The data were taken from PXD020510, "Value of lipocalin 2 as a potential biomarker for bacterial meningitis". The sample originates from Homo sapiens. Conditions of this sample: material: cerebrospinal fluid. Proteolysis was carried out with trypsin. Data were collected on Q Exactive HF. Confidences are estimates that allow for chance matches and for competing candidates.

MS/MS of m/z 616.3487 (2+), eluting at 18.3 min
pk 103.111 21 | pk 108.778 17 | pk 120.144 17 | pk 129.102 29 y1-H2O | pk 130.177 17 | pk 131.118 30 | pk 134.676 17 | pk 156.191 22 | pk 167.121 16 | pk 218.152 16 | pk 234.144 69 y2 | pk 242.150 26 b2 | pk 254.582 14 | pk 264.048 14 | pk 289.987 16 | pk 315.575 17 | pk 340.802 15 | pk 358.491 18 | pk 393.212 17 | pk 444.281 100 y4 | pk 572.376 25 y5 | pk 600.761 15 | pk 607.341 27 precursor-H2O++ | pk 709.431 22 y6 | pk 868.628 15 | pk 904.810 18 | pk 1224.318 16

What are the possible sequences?
  LQGSHHKPLSK, probability 0.99

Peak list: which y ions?
y2, y4, y5 and y6.

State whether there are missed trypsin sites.
The peptide contains none.

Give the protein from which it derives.
Prosaposin receptor GPR37 (GPR37, O15354), residues 189 to 199.

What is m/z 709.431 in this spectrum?
The ion observed at m/z 709.431 is y6. It represents the last 6 residues (HKPLSK), charge 1+.